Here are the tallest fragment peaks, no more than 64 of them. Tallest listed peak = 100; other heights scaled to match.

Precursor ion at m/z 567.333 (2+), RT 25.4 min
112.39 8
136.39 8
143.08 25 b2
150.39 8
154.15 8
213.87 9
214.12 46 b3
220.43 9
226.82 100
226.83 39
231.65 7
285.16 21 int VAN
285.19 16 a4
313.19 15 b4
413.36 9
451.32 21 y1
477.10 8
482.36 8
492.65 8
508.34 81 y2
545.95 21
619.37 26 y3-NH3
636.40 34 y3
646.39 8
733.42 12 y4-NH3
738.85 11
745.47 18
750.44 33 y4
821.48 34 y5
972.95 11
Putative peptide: AAAVANQGK[TMTpro]
Assignment confidence: 99%
Elemental formula: C42[13C]7H85N13[15N]2O15
Calculated monoisotopic mass: 1132.6525 Da
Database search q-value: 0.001
Residues whose order the peaks leave open: none

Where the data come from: The sample was digested using trypsin. The peptides were measured on Orbitrap Fusion Lumos.